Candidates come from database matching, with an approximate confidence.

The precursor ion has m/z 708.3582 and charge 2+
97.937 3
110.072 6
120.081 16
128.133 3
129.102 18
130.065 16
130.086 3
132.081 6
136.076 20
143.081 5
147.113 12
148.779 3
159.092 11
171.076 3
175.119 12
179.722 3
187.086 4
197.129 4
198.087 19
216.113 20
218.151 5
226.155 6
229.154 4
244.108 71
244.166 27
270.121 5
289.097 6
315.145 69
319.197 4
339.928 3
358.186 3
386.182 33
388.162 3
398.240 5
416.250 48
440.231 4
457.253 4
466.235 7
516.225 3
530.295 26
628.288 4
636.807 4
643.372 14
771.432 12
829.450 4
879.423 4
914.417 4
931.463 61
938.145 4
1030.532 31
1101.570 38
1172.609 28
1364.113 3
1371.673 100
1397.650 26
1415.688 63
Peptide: GWAAVC[Carbamidomethyl]QINPTAK
Reliability: 99%
Modified residues: carbamidomethylation on C6
Monoisotopic mass: 1414.7027 Da
Precursor error: -0.6 ppm
Matched intensity: 58%
Bonds covered: 11 of 12
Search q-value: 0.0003
Species: Nematostella vectensis
Order not shown by the fragments: G1-W2
Fragment assignments:
129.102,y1-H2O
130.086,y1-NH3
143.081,internal AA
147.113,y1
159.092,Imm-W
216.113,a2
218.151,y2
244.108,b2
289.097,internal C[Carbamidomethyl]Q
315.145,b3
319.197,y3
358.186,a4
386.182,b4
388.162,internal VC[Carbamidomethyl]Q
398.240,y4-H2O
416.250,y4
466.235,y8^2+
516.225,internal C[Carbamidomethyl]QIN
530.295,y5
643.372,y6
771.432,y7
931.463,y8
1030.532,y9
1101.570,y10
1172.609,y11

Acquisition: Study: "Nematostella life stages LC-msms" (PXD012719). Sample species: Nematostella vectensis. Enzymatic digestion was performed using trypsin. Instrument used: Q Exactive. Note that fragments of known charge are reported as if singly charged.